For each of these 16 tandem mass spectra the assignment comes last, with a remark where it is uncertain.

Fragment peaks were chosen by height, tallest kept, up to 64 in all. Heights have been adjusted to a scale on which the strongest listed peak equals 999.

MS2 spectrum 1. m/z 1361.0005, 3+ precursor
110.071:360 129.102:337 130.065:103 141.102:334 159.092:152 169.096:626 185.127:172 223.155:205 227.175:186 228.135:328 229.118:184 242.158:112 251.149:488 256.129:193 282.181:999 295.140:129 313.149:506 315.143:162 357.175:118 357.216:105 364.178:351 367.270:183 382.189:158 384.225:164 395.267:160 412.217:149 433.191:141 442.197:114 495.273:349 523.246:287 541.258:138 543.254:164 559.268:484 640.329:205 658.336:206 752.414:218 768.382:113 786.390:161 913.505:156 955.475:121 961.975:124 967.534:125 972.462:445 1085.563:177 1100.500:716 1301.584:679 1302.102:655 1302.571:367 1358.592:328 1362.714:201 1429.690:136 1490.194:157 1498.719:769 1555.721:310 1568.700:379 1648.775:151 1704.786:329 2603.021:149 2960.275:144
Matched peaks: 282.181 int. IPA | 1498.719 y25++ | 1100.500 y9+ | 1301.584 y21++ | 313.149 b4-H2O+ | 559.268 b6+ | 972.462 b9+ | 1568.700 y13+ | 129.102 a2+ | 1358.592 y11+ | 658.336 b7+ | 640.329 b7-H2O+ | 1085.563 b10+ | 185.127 y1+ | 543.254 int. EVQW | 786.390 b8+ | 1490.194 y25-NH3++ | 159.092 immonium W | 412.217 b5-H2O+ | 541.258 b6-H2O+ | 357.175 int. EVQ | 768.382 b8-H2O+
Top hit: GVSSVEVQWIPALLPSYC[+57.0215]QFDK[+8.0142]PLEEPAPTYC[+57.0215]PER[+10.0083] (90%)
Modified residues: carbamidomethylation on C18, a heavy SILAC label on K22, carbamidomethylation on C32 and a heavy SILAC label on R35; Backbone bonds with an ion: 10 of 34; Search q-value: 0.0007; Protein: Probable ATP-dependent RNA helicase DHX37 (DHX37, Q8IY37); Organism: Homo sapiens; Neutral mass: 4079.980 Da

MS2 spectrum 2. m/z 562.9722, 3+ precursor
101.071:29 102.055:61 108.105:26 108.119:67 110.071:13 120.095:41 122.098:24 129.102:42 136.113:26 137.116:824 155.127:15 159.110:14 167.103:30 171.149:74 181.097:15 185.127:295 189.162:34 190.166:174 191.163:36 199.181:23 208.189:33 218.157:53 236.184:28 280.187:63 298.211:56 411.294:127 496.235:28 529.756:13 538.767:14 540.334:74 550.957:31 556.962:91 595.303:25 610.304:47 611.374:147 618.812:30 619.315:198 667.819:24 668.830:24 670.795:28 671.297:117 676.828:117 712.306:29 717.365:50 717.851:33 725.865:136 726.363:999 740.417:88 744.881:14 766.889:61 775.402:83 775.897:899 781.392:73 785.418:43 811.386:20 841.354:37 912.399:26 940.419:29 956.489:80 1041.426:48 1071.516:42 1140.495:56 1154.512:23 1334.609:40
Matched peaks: 137.116 y1-H2O+ | 556.962 precursor-H2O+++ | 171.149 a2+ | 102.055 immonium E | 766.889 b13++ | 1140.495 b10+ | 940.419 b8+ | 595.303 b5+ | 155.127 y1+ | 744.881 y12++
Top hit: VVDR[+10.0083]DSEEAEIIR[+10.0083]K[+8.0142] (70%)
Neutral mass: 1685.895 Da

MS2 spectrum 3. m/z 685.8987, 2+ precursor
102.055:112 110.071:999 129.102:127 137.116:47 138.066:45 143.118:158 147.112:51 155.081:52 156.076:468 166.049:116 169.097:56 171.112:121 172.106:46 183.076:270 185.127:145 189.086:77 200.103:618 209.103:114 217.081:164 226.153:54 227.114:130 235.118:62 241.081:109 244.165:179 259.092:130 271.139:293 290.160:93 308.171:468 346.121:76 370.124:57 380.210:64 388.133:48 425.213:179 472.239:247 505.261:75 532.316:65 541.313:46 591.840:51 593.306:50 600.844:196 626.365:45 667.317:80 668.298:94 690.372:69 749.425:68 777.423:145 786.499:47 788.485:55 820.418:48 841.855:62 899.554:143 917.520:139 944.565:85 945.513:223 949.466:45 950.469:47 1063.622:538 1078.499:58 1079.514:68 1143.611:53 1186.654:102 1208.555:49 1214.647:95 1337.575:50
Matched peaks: 110.071 immonium H | 1063.622 y10+ | 308.171 b3+ | 472.239 y5+ | 600.844 y11++ | 143.118 a2+ | 899.554 b8+ | 171.112 b2+ | 102.055 y1-H2O+ | 290.160 b3-H2O+ | 532.316 y10++ | 591.840 y11-H2O++ | 626.365 b12++
Top hit: VAHPIRPKPPSAT (60%)
Neutral mass: 1369.783 Da

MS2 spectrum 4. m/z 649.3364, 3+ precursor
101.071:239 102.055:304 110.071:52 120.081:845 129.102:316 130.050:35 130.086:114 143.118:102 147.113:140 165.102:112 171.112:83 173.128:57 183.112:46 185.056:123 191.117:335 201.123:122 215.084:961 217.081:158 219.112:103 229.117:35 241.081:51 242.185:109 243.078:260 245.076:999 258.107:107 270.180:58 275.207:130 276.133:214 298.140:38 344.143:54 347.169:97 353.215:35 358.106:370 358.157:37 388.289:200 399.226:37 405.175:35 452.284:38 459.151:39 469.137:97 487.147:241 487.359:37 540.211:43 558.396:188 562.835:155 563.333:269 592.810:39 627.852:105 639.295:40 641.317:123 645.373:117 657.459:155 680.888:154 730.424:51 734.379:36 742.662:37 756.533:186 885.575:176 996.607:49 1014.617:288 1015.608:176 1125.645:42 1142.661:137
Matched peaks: 245.076 int. DE | 215.084 a2+ | 120.081 immonium F | 358.106 b3+ | 191.117 int. AF-CO | 129.102 y1-H2O+ | 102.055 immonium E | 1014.617 y9+ | 563.333 y10-NH3++ | 243.078 b2+ | 487.147 b4+ | 101.071 immonium Q | 276.133 int. FQ | 388.289 y3+ | 558.396 y5+ | 756.533 y7+ | 885.575 y8+ | 217.081 int. DE-CO | 562.835 y10-H2O++ | 657.459 y6+ | 680.888 y12++ | 147.113 y1+ | 1142.661 y10+ | 275.207 y2+ | 201.123 int. EV-CO | 645.373 y11++ | 130.086 y1-NH3+ | 242.185 int. LK | 258.107 int. QE | 219.112 int. AF | 143.118 int. VA-CO | 469.137 b4-H2O+ | 347.169 int. AFQ | 171.112 int. VA | 270.180 int. VVA | 344.143 int. VDE | 730.424 y13++ | 996.607 y9-H2O+ | 1125.645 y10-NH3+ | 459.151 a4+ | 358.157 int. EEV | 487.359 y4+ | 405.175 int. FQE | 229.117 int. EV
Top hit: C[+39.9949]VDEVAFQEEVVAVLKK (75%)
Neutral mass: 1944.987 Da

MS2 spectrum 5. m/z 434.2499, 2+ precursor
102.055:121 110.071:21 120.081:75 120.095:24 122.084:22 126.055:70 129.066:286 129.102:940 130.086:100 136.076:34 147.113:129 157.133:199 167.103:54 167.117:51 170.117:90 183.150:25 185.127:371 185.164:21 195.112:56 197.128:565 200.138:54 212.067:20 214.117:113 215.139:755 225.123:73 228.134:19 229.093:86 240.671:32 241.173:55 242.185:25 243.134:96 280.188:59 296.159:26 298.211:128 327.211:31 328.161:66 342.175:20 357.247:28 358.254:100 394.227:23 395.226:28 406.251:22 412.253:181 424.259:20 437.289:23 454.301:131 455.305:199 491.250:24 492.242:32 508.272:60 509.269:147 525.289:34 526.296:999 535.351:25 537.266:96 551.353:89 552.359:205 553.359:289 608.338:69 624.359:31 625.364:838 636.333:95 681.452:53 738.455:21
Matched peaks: 526.296 y4+ | 625.364 y5+ | 215.139 a2+ | 185.127 y1+ | 412.253 y3+ | 509.269 y4-NH3+ | 298.211 y2+ | 102.055 a1+ | 214.117 int. VN | 243.134 b2+ | 229.093 int. NN | 225.123 b2-H2O+ | 608.338 y5-NH3+ | 328.161 int. VNN | 200.138 int. NI-CO | 167.117 y1-H2O+ | 395.226 y3-NH3+ | 738.455 y6+ | 342.175 int. NNI | 228.134 int. NI
Top hit: EIVNNIR[+10.0083] (99%)
Modified residues: a heavy SILAC label on R7; Backbone bonds with an ion: 6 of 6; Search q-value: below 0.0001; Neutral mass: 866.485 Da

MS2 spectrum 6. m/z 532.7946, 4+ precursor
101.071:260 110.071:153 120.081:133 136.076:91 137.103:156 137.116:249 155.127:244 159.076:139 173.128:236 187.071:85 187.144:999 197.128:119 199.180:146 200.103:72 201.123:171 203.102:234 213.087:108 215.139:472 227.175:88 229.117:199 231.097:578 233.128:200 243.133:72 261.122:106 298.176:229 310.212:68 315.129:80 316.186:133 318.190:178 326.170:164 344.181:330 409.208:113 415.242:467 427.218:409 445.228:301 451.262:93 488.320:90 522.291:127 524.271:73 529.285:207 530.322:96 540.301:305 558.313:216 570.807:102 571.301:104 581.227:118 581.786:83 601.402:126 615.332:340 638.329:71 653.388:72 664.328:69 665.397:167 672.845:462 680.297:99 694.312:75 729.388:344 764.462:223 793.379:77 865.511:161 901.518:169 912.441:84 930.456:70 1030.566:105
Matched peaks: 187.144 a2+ | 231.097 int. TE | 215.139 b2+ | 415.242 y3+ | 672.845 y11++ | 427.218 b4-H2O+ | 729.388 y12++ | 615.332 y10++ | 344.181 int. LTE | 540.301 b5-H2O+ | 445.228 b4+ | 101.071 immonium Q | 137.116 y1-H2O+ | 155.127 y1+ | 203.102 int. TE-CO | 298.176 b3-H2O+ | 764.462 y6+ | 558.313 b5+ | 529.285 y4+ | 233.128 int. PY-CO | 229.117 int. LD | 318.190 y2+ | 201.123 int. LD-CO | 901.518 y7+ | 665.397 y5+ | 326.170 int. LTE-H2O | 110.071 immonium H | 199.180 int. LI-CO | 159.076 int. DA-CO | 316.186 b3+ | 197.128 b2-H2O+ | 213.087 int. TE-H2O | 261.122 int. PY | 1030.566 y8+ | 571.301 y9-NH3++ | 570.807 y9-H2O++ | 451.262 y7++ | 136.076 immonium Y | 227.175 int. LI | 187.071 int. DA | 315.129 int. DAQ | 200.103 int. AQ | 653.388 b6-H2O+ | 243.133 int. EL | 664.328 y11-NH3++
Top hit: TLTELILDAQEHVK[+8.0142]NPYK[+8.0142] (99%)
Modified residues: a heavy SILAC label on K14 and a heavy SILAC label on K18; Backbone bonds with an ion: 15 of 17; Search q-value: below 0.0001; Protein: Nucleolar transcription factor 1 (UBTF, P17480); Organism: Homo sapiens; Neutral mass: 2127.149 Da

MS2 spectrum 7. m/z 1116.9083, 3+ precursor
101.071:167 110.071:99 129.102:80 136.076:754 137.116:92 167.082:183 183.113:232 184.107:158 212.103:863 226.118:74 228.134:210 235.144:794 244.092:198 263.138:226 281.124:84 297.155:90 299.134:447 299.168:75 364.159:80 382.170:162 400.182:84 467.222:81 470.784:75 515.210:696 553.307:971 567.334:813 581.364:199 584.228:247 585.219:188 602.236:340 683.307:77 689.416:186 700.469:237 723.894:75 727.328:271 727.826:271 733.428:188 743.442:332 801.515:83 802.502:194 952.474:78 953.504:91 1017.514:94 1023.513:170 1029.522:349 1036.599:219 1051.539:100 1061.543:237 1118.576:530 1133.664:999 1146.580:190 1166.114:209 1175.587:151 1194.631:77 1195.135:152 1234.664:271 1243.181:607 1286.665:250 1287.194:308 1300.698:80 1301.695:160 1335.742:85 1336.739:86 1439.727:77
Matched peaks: 1133.664 y10+ | 553.307 y5+ | 212.103 int. PN | 567.334 y10++ | 235.144 a2+ | 136.076 immonium Y | 515.210 int. PNSTD | 1243.181 y24++ | 299.134 int. PNS | 1029.522 y30+++ | 602.236 int. PNSTDS | 1234.664 y24-NH3++ | 1286.665 y25++ | 263.138 b2+ | 1036.599 y9+ | 228.134 int. VQ | 1166.114 y22++ | 581.364 int. PPHLK[+8.0142] | 802.502 y7+ | 689.416 y6+ | 101.071 immonium Q | 184.107 y3-H2O++ | 1195.135 y23++ 13C | 110.071 immonium H | 137.116 y1-H2O+ | 953.504 y18++ | 1336.739 y12+ 13C | 1335.742 y12+ | 281.124 int. PNS-H2O | 400.182 int. PNST | 467.222 int. PGPSQ | 1194.631 y23++ | 299.168 int. AVQ | 723.894 y13-NH3++
Top hit: YVPNSTDSPGPSQISNAAVQTTPPHLK[+8.0142]PATEK[+8.0142] (90%)
Modified residues: a heavy SILAC label on K27 and a heavy SILAC label on K32; Backbone bonds with an ion: 12 of 31; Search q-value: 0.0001; Protein: Histone-lysine N-methyltransferase 2A (KMT2A, Q03164); Organism: Homo sapiens; Neutral mass: 3347.703 Da

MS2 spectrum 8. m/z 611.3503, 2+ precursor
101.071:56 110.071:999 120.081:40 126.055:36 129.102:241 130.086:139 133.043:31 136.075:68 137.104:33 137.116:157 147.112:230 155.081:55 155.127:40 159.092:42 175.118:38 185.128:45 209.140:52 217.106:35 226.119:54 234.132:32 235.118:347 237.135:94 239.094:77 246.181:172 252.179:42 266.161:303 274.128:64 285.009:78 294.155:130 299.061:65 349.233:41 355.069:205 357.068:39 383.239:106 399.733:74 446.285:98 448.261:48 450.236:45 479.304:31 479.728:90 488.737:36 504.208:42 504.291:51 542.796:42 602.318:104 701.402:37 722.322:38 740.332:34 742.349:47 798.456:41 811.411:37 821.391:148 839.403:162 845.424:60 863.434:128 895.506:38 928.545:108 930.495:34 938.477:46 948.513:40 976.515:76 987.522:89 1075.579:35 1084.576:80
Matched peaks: 110.071 immonium H | 266.161 a2+ | 129.102 y1-H2O+ | 147.112 y1+ | 246.181 y2+ | 130.086 y1-NH3+ | 294.155 b2+ | 863.434 b8+ | 928.545 y9+ | 976.515 b9+ | 845.424 b8-H2O+ | 101.071 immonium Q | 504.291 b4+ | 1075.579 b10+
Top hit: H[+57.0215]VPLSGSQIVK (45%); alternatively [+57.0215]-HVPLSGSQIVK (20%)
Neutral mass: 1220.686 Da

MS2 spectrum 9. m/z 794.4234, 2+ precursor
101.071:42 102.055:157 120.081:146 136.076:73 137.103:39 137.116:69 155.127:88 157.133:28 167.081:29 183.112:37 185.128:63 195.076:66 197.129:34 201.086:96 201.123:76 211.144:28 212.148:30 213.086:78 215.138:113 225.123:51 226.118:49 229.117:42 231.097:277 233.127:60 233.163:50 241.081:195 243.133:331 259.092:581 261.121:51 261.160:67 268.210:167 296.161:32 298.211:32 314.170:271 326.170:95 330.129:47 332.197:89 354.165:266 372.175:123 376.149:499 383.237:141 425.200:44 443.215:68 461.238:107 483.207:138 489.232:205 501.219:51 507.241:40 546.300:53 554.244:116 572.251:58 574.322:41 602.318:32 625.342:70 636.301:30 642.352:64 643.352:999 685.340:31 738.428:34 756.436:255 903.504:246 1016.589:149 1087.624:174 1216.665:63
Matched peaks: 643.352 y5+ | 259.092 b2+ | 376.149 int. PYD | 243.133 int. EL | 231.097 a2+ | 314.170 int. LEA | 354.165 b3-H2O+ | 756.436 y6+ | 903.504 y7+ | 489.232 int. LPYD | 241.081 b2-H2O+ | 1087.624 y9+ | 268.210 y2+ | 102.055 a1+ | 1016.589 y8+ | 120.081 immonium F | 383.237 y3+ | 483.207 b4-H2O+ | 372.175 b3+ | 554.244 b5-H2O+ | 215.138 int. EL-CO | 461.238 int. EALF | 201.086 int. EA | 332.197 int. ALF | 155.127 y1+ | 201.123 int. DL-CO | 136.076 immonium Y | 625.342 y5-H2O+ | 137.116 y1-H2O+ | 443.215 int. ELEA | 261.160 int. LF | 1216.665 y10+ | 185.128 int. AL | 233.127 int. PY-CO | 572.251 b5+ | 546.300 y4+ | 261.121 int. PY | 225.123 int. EL-H2O | 501.219 b4+ | 233.163 int. LF-CO | 229.117 int. DL | 738.428 y6-H2O+ | 296.161 int. LEA-H2O | 685.340 b6+ | 211.144 int. LP | 157.133 int. AL-CO
Top hit: EELEALFLPYDLK[+8.0142] (99%)
Modified residues: a heavy SILAC label on K13; Backbone bonds with an ion: 11 of 12; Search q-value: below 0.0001; Protein: RNA cytidine acetyltransferase (NAT10, Q9H0A0); Organism: Homo sapiens; Neutral mass: 1586.832 Da

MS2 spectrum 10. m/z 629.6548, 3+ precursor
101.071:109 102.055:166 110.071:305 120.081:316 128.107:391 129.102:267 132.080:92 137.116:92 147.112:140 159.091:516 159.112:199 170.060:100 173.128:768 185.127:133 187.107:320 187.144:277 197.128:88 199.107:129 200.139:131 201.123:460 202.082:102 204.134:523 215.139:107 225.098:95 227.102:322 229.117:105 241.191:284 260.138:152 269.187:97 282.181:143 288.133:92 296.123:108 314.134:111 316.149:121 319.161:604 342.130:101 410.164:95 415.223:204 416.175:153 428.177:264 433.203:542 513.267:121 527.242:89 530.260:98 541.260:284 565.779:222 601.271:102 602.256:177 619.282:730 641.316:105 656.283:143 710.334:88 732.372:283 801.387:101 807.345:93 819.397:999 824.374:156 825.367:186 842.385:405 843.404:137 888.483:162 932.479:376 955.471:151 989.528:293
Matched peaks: 819.397 y7+ | 173.128 int. SI-CO | 619.282 y5+ | 319.161 y3+ | 433.203 y4+ | 204.134 y2+ | 159.091 immonium W | 201.123 int. SI | 842.385 b8+ | 932.479 y8+ | 227.102 int. PE | 187.107 b2+ | 541.260 int. PESNI | 732.372 y6+ | 129.102 y1-H2O+ | 428.177 int. PESN | 415.223 b4+ | 159.112 a2+ | 825.367 b8-NH3+ | 602.256 y5-NH3+ | 102.055 immonium E | 824.374 b8-H2O+ | 416.175 y4-NH3+ | 955.471 b9+ | 282.181 b3-H2O+ | 147.112 y1+ | 199.107 int. PE-CO | 316.149 int. SID | 314.134 int. PES | 296.123 int. PES-H2O | 229.117 int. ID | 641.316 b6+ | 202.082 int. SN | 801.387 y7-H2O+ | 342.130 int. DPE | 710.334 b7-H2O+
Top hit: VSIDPESNIISIWNN[+0.9840]GK (99%)
Modified residues: deamidation on N15; Backbone bonds with an ion: 12 of 16; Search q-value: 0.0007; Protein: DNA topoisomerase 2-beta (TOP2B, Q02880); Organism: Homo sapiens; Neutral mass: 1885.943 Da

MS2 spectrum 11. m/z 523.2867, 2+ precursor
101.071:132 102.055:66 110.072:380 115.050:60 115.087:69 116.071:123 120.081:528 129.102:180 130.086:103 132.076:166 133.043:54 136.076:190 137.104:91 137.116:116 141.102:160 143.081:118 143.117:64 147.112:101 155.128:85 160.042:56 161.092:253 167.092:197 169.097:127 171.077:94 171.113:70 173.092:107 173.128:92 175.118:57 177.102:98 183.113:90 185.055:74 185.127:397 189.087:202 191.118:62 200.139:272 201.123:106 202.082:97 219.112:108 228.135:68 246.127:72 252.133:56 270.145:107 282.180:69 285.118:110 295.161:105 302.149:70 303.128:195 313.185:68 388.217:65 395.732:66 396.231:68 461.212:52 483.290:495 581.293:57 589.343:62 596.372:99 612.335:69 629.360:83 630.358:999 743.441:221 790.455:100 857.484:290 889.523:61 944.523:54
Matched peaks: 630.358 y5+ | 120.081 immonium F | 483.290 y4+ | 185.127 y1+ | 857.484 y7+ | 200.139 int. NI-CO | 161.092 a2+ | 743.441 y6+ | 189.087 b2+ | 303.128 b3+ | 101.071 immonium Q | 285.118 b3-H2O+ | 202.082 int. SN | 171.077 b2-H2O+ | 171.113 int. GL | 228.135 int. NI | 313.185 y2+ | 143.117 int. GL-CO | 944.523 y8+
Top hit: TSNIFGLQR[+10.0083] (99%)
Modified residues: a heavy SILAC label on R9; Backbone bonds with an ion: 7 of 8; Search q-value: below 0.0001; Protein: Histone lysine demethylase PHF8 (PHF8, Q9UPP1); Organism: Homo sapiens; Neutral mass: 1044.559 Da

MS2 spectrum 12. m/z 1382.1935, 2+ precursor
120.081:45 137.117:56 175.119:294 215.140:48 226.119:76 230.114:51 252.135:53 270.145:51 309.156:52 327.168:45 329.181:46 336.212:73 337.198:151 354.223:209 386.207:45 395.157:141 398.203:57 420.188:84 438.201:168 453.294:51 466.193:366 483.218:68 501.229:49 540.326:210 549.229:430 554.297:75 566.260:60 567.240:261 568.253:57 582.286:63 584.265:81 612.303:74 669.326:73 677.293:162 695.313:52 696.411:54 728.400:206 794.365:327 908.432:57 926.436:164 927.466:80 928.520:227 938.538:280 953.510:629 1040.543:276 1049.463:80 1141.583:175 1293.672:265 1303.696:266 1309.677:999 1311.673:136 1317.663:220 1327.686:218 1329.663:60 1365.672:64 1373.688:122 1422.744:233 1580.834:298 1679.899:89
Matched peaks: 1309.677 y13+ | 953.510 y9+ | 466.193 b5-NH3+ | 794.365 b8-NH3+ | 1580.834 y16+ | 1040.543 y10+ | 567.240 b6-NH3+ | 540.326 y5+ | 354.223 y3+ | 728.400 y7+ | 1141.583 y11+ | 337.198 y3-NH3+ | 395.157 b4-NH3+ | 1373.688 precursor-NH3++ | 1679.899 y17+ | 584.265 b6+ | 226.119 int. PQ | 336.212 y3-H2O+ | 483.218 b5+ | 582.286 int. PATSPQ | 566.260 b6-H2O+ | 398.203 int. PATQ | 137.117 y1-H2O+ | 252.135 int. PAT-H2O | 453.294 y4+ | 270.145 int. PAT | 230.114 a2+ | 501.229 int. PQSTS | 215.140 int. TL | 329.181 int. TQV
Top hit: QEGPATQVDSAVGTLPATSPQSTSVQAK[+8.0142] (99%)
Modified residues: a heavy SILAC label on K28; Backbone bonds with an ion: 12 of 27; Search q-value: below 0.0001; Protein: Isoform 6 of Treacle protein (TCOF1, Q13428-6); Organism: Homo sapiens; Neutral mass: 2762.372 Da

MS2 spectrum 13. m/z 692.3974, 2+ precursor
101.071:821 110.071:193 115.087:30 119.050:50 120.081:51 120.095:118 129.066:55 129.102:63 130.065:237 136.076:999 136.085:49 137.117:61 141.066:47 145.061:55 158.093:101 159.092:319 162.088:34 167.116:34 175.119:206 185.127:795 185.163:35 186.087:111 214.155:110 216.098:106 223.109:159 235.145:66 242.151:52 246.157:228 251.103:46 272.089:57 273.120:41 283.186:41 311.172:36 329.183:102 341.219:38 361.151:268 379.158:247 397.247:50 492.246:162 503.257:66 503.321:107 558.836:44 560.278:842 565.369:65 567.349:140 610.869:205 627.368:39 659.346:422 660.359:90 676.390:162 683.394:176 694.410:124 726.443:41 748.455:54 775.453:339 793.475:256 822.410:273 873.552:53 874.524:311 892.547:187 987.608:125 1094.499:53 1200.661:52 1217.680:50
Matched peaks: 136.076 immonium Y | 101.071 immonium Q | 185.127 y1+ | 361.151 b3-H2O+ | 793.475 y6+ | 379.158 b3+ | 610.869 y10++ | 892.547 y7+ | 683.394 precursor-H2O++ | 492.246 b4+ | 223.109 a2+ | 567.349 y9++ | 694.410 y5+ | 214.155 int. QL-CO | 503.321 y8++ | 216.098 int. SQ | 329.183 int. SQL | 565.369 y4+ | 242.151 int. QL | 397.247 y6++ | 251.103 b2+ | 558.836 y9-NH3++ | 341.219 int. QLV | 311.172 int. SQL-H2O | 167.116 y1-H2O+
Top hit: YSQLVVETIR[+10.0083]R[+10.0083] (99%)
Modified residues: a heavy SILAC label on R10 and a heavy SILAC label on R11; Backbone bonds with an ion: 8 of 10; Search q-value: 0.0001; Protein: Histone H1.10 (H1-10, Q92522); Organism: Homo sapiens; Neutral mass: 1382.780 Da

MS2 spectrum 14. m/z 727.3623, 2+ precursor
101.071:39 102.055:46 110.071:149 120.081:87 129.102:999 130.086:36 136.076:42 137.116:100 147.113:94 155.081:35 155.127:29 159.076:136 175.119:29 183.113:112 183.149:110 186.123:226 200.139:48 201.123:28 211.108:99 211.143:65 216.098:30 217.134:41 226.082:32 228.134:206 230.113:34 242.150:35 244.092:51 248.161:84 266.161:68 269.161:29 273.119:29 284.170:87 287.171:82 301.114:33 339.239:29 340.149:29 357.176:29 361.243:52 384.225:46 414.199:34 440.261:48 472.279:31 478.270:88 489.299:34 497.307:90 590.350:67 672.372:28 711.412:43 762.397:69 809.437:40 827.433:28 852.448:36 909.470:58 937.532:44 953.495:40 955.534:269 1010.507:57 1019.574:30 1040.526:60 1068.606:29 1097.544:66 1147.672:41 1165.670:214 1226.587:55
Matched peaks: 129.102 y1-H2O+ | 228.134 b2+ | 211.108 b2-NH3+ | 147.113 y1+ | 120.081 immonium F | 248.161 y2+ | 762.397 y6+ | 590.350 y5+ | 1097.544 y9+ | 909.470 y7+ | 1010.507 y8+ | 1226.587 y10+ | 361.243 y3+ | 200.139 a2+ | 102.055 immonium E | 101.071 immonium Q | 130.086 y1-NH3+ | 489.299 y4+ | 472.279 y4-NH3+ | 357.176 b3+ | 340.149 b3-NH3+
Top hit: LNESTFD[+57.0215]TQITK (75%)
Neutral mass: 1452.710 Da

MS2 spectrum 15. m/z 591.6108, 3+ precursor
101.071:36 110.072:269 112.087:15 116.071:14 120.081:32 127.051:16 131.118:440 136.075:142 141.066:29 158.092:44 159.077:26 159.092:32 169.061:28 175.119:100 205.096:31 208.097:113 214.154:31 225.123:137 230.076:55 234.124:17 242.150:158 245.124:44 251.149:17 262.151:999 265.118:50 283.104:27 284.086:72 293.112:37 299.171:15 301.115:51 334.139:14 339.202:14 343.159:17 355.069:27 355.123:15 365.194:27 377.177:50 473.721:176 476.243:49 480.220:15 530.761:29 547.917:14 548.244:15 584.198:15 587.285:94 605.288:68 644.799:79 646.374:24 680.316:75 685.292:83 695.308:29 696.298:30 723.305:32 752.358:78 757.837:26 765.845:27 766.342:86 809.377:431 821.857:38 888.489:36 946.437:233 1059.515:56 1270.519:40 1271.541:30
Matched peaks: 262.151 y2+ | 809.377 y7+ | 110.072 immonium H | 946.437 y8+ | 473.721 y8++ | 242.150 b2+ | 225.123 b2-NH3+ | 175.119 y1+ | 587.285 y10++ | 766.342 y14++ | 644.799 y11++ | 752.358 y6+ | 680.316 y12++ | 605.288 y5+ | 1059.515 y9+ | 230.076 int. N[+0.9840]N | 301.115 int. QGD | 377.177 y3+ | 476.243 y4+ | 158.092 y1-NH3+ | 245.124 y2-NH3+ | 821.857 y15-NH3++ | 101.071 immonium Q | 120.081 immonium F | 205.096 int. GF | 214.154 a2+ | 696.298 b7-H2O+ | 365.194 int. NLH | 251.149 int. LH | 343.159 int. N[+0.9840]NL | 112.087 immonium R-NH3 | 299.171 b3+ | 480.220 int. N[+0.9840]NLH | 334.139 int. GFE
Top hit: LQGDAN[+0.9840]NLHGFEVDSR (80%); alternatively LQGDANN[+0.9840]LHGFEVDSR (15%)
Protein: DNA-directed RNA polymerases I, II, and III subunit RPABC3 (POLR2H, P52434); Organism: Homo sapiens; Neutral mass: 1771.811 Da

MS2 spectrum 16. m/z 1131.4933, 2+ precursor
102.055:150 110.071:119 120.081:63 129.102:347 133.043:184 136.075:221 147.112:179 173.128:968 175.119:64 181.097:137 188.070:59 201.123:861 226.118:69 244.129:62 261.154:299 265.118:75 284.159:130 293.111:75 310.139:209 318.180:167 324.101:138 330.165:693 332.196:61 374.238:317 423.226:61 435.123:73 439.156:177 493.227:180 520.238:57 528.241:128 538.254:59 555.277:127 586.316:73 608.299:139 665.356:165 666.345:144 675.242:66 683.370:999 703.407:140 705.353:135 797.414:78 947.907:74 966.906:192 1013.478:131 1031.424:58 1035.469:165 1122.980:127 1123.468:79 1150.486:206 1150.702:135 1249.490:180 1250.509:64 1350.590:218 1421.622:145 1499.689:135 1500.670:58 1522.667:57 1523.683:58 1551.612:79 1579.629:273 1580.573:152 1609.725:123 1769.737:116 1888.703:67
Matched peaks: 683.370 y6+ | 173.128 a2+ | 201.123 b2+ | 330.165 b3+ | 129.102 y1-H2O+ | 374.238 y3+ | 261.154 y2+ | 1579.629 b14+ | 136.075 immonium Y | 1350.590 y12+ | 310.139 int. PPD | 1150.486 y10+ | 966.906 y17++ | 133.043 immonium C(cam) | 1249.490 b11+ | 493.227 b4+ | 147.112 y1+ | 665.356 y6-H2O+ | 102.055 immonium E | 1421.622 y13+ | 666.345 y6-NH3+ | 324.101 int. YC[+57.0215] | 1013.478 y9+ | 1122.980 precursor-NH3++ | 1609.725 y15+ | 1769.737 y16+ | 1551.612 a14+ | 797.414 y7+ | 293.111 int. EY | 265.118 int. EY-CO | 586.316 y5+ | 244.129 y2-NH3+ | 1523.683 y14+ 13C | 1031.424 y18++ | 1522.667 y14+
Top hit: SLEYC[+57.0215]STASIDSENPPDLNK with a sodium ion in place of a proton (+21.982 Da); the site is not settled (90%)
Protein: DNA-dependent protein kinase catalytic subunit (PRKDC, P78527); Organism: Homo sapiens; Neutral mass: 2260.972 Da

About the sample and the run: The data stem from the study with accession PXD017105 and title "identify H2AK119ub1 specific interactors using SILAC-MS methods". Species: Homo sapiens. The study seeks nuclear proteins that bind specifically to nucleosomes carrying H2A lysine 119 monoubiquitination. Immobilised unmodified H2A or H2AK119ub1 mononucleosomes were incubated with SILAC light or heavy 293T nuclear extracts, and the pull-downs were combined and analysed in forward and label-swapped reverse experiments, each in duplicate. Sample conditions: strain: HEK293T; material: nuclear extract pull-down; extract: mononucleosome pull-down, in-gel digest; bait: H2AK119ub1 mononucleosome and unmodified H2A mononucleosome mixed. The digest was prepared with trypsin. Fragmentation by HCD; spectra measured on Q Exactive.